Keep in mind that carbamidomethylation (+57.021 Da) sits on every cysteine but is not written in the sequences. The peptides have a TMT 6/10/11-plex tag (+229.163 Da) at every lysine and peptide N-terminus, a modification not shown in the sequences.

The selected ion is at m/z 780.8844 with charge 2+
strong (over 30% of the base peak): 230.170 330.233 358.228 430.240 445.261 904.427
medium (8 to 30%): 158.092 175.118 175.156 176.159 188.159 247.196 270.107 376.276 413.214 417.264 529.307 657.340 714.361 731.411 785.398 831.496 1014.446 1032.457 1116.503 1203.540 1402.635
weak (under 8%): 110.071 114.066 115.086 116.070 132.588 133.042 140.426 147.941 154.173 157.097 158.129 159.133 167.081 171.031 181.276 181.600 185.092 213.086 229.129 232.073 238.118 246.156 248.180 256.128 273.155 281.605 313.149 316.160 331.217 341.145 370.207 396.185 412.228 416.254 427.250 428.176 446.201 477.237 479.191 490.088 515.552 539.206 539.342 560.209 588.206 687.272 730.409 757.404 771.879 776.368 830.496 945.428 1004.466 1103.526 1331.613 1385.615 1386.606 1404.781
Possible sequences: {"QSPDGACSVPSAR": 0.99}
Modifications: only the fixed ones
Elemental formula: C60[13C]4H106N19[15N]O23S
Calculated mass: 1559.7565 Da
Matched intensity: 70%
Cleavages seen: 10 of 12
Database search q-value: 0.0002
Protein match: Leucyl-cystinyl aminopeptidase (LNPEP, Q9UIQ6)
Location: 97-109
Organism: Homo sapiens
Precursor neutral mass: 1559.754 Da
Residues the ladder does not order: P3-D4, P10-S11
Ion assignments: 133.042: immonium C(cam) | 157.097: SP-CO internal | 158.092: y1-NH3 | 167.081: SP-H2O internal | 175.118: y1 | 185.092: SP internal | 213.086: PD internal | 229.129: y2-NH3 | 230.170: whole tag | 232.073: AC internal | 238.118: PSA-H2O internal | 246.156: y2 | 256.128: PSA internal | 270.107: PDG internal | 316.160: y3-NH3 | 330.233: a1 | 341.145: PDGA internal | 358.228: b1 | 412.228: y4-H2O | 413.214: y4-NH3 | 417.264: a2 | 427.250: b2-H2O | 430.240: y4 | 445.261: b2 | 529.307: y5 | 588.206: PDGACS internal | 657.340: b4 | 714.361: b5 | 757.404: a6 | 771.879: prec-H2O 2+ | 776.368: y7 | 785.398: b6 | 904.427: y9 | 945.428: b7 | 1004.466: a8 | 1014.446: b8-H2O | 1032.457: b8 | 1116.503: y11 | 1203.540: y12

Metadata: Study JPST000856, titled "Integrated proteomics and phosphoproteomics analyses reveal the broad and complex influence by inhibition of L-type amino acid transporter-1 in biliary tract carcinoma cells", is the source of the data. Organism of origin: Homo sapiens. Recorded for this sample: strain: KKU-213; material: biliary tract cancer cells; extract: whole proteome. Peptides were generated by digestion with trypsin. MS/MS acquired on Q Exactive.